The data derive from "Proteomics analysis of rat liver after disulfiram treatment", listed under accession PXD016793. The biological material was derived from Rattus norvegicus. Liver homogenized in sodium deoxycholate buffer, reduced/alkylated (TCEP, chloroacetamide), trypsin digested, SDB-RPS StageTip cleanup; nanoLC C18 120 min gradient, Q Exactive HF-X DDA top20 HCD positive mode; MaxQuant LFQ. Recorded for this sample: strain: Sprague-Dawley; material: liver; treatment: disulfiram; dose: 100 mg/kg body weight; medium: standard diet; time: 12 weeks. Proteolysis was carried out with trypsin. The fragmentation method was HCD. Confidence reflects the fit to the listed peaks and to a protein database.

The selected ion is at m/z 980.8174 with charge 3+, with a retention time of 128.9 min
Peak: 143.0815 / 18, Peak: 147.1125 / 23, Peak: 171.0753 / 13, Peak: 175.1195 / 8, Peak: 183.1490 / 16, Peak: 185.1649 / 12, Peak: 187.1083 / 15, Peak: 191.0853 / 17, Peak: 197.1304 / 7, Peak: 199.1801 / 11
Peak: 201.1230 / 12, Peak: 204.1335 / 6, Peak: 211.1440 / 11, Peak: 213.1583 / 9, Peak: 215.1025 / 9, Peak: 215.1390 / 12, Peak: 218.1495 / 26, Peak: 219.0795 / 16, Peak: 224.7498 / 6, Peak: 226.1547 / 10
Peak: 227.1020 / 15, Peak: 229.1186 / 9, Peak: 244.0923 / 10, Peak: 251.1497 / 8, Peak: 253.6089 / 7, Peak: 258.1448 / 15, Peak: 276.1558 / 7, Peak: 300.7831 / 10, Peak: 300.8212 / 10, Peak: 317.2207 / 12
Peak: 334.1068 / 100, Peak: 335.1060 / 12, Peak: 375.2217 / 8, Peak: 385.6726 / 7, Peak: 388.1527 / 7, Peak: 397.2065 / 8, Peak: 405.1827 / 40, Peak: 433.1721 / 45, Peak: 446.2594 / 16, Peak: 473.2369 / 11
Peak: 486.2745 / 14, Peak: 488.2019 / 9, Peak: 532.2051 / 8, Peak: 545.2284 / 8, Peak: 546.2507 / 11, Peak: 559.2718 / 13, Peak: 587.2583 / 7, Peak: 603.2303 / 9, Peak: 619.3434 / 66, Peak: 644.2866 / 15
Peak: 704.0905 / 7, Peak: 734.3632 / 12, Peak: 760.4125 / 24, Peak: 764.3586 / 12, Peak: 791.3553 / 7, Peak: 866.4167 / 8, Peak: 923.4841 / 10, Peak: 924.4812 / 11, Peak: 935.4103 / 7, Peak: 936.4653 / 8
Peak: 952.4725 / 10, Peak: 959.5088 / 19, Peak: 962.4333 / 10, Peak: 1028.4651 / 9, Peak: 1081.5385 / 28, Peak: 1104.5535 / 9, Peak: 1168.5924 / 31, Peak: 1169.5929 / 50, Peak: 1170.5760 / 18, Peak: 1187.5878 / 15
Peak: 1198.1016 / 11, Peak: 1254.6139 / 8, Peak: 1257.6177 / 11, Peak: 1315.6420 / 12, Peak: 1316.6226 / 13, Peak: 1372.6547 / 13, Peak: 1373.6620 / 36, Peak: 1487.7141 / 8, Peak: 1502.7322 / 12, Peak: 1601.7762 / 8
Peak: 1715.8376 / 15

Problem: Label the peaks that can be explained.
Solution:
147.1125 y1
276.1558 y2
375.2217 y3
619.3434 y5
734.3632 y6
959.5088 y8
1187.5878 y10
1502.7322 y13
1601.7762 y14
1715.8376 y15
936.4653 y17²⁺
1198.1016 y22²⁺
1254.6139 y23²⁺
219.0795 b2
334.1068 b3
433.1721 b4
546.2507 b5
258.1448 y2-H2O
1169.5929 y10-H2O
1170.5760 y10-NH3
191.0853 a2
473.2369 internal PFVE

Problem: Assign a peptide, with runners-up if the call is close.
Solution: {"SMDVITSTSFGVNVDSLNNPKDPFVEK": 0.99}

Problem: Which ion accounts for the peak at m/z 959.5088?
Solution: The m/z 959.5088 peak is y8, meaning the last 8 residues (PKDPFVEK), charge 1+.